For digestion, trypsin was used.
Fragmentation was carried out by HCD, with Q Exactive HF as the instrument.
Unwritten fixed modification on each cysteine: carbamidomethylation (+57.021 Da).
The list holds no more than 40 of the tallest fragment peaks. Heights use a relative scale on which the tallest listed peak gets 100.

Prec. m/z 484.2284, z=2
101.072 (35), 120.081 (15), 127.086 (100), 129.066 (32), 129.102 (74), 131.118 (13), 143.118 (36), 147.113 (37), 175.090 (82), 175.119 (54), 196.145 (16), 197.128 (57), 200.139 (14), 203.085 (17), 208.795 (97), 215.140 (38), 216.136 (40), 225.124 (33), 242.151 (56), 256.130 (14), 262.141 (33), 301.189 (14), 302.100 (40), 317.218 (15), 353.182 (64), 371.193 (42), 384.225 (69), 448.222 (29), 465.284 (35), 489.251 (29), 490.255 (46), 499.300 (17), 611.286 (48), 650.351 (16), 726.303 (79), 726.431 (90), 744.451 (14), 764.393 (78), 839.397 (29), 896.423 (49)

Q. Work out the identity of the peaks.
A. 147.113 is y_1 +K, 262.141 is y_2 +D, 448.222 is y_3 +W, 611.286 is y_4 +Y, 726.303 is y_5 +D, 839.397 is y_6 +L, 896.423 is y_7 +G, 129.066 is b_2 +AG, 242.151 is b_3 +L, 129.102 is y_1-H2O, 101.072 is a_2

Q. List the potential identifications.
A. AGLDYWDK (confidence 99%)